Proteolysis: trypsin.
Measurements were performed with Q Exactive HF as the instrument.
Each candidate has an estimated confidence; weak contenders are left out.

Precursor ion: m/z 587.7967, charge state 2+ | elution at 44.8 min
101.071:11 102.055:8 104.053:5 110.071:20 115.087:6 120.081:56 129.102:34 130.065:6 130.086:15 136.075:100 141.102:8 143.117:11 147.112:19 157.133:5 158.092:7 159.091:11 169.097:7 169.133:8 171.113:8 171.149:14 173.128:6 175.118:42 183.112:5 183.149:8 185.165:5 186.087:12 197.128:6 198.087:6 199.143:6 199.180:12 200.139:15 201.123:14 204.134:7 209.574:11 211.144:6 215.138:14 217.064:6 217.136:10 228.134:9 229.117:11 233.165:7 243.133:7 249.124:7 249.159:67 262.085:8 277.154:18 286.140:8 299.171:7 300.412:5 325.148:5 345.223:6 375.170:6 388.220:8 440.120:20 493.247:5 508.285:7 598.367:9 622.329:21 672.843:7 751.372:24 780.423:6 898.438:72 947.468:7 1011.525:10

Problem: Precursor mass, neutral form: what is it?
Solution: Mass (neutral) 1173.579 Da, computed as (m/z − 1.00728) × 2.

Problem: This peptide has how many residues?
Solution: It contains 9 residues.

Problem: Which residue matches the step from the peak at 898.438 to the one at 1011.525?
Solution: Measured gap 113.087 versus residue mass 113.084: a match to leucine or isoleucine (L/I).

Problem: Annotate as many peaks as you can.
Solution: y1 +R at 175.118; y3 +AV at 345.223; y4 +Y at 508.285; y5 +N at 622.329; y6 +E at 751.372; y7 +F at 898.438; y8 +L at 1011.525; b2 +YL at 277.154; y1-NH3 at 158.092; a2 at 249.159; int AV-CO at 143.117; int AV at 171.113; imm E at 102.055; imm F at 120.081; imm Y at 136.075

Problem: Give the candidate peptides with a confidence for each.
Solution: YLFENYAVR
Est. probability: 0.99
Close rivals: none

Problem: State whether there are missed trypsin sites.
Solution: Count: 0.

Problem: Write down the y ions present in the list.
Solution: y1, y3, y4, y5, y6, y7 and y8.

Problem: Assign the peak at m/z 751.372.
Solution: The peak at m/z 751.372 belongs to y6, i.e. the last 6 residues (ENYAVR), charge 1+.

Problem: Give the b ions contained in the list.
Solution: b2.